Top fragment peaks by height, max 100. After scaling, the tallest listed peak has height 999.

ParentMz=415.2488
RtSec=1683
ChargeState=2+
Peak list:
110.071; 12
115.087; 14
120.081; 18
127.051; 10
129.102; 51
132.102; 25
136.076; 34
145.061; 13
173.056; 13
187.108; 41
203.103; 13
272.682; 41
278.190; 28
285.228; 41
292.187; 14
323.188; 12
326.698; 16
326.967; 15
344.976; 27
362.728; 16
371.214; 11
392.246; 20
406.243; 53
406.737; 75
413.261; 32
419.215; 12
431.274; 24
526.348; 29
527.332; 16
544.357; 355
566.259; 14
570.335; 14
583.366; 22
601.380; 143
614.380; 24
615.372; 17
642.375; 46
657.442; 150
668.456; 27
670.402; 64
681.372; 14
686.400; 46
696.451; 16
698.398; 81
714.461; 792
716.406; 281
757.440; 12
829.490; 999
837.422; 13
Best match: DGLKRGAL
How sure: 0.98
PTMs: none
Chemical formula: C35H64N12O11
Mass error: +1.6 ppm
Cleavages seen: 5 of 7
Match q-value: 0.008
From protein: IQ motif and SEC7 domain-containing protein 2 (IQSEC2, Q5JU85)
Observed mass: 828.483 Da
Peak labels: y1 = 132.10, y5 = 544.36, y5²⁺ = 272.68, y6 = 657.44, y7 = 714.46, b2 = 173.06, b5 = 570.34, b7 = 698.40, y5-NH3 = 527.33, b7-NH3 = 681.37, a2 = 145.06, a7 = 670.40, prec-H2O²⁺ = 406.24, prec-NH3²⁺ = 406.74, prec = 829.49, KRGA internal = 413.26

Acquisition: Organism of origin: Homo sapiens. The sample: material: primary tumor tissue (colon); clinical group: colorectal adenocarcinoma; extract: HLA class I peptides (W6/32 immunoprecipitation). Proteolytic digestion was not part of the sample preparation. The instrument used was Orbitrap Ascend.